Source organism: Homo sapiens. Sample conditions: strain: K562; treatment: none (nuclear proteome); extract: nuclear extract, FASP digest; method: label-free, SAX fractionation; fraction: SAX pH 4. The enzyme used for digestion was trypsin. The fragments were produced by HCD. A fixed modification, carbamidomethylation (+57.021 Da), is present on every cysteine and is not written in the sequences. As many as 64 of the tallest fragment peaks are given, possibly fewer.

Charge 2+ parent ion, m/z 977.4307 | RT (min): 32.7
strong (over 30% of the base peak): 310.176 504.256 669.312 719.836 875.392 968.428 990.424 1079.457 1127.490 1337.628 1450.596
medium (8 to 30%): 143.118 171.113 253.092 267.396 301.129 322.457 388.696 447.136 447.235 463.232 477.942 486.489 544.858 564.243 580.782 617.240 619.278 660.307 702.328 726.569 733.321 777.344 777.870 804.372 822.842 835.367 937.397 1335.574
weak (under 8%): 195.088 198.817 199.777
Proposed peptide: GLDDDTPLHDAANN[Deamidated]GHYK 99%
Calculated mass: 1952.8500 Da
Matched intensity: 85%
Bond coverage: 13 of 17
Measured neutral mass: 1952.847 Da
Residues whose order the peaks leave open: G1-L2, P7-L8, Y17-K18
What each peak is:
143.12  a2
171.11  b2
195.09  internal GH
253.09  internal HD
301.13  internal HY
310.18  y2
447.14  internal DDDT
447.24  y3
504.26  y4
564.24  y10(2+)
617.24  b6
619.28  y5
660.31  y12-18(2+)
669.31  y12(2+)
719.84  y13(2+)
733.32  y6
777.34  y14(2+)
804.37  y7
822.84  b16(2+)
875.39  y8
968.43  prec-18(2+)
990.42  y9
1079.46  b10
1127.49  y10
1335.57  b13
1337.63  y12
1450.60  b14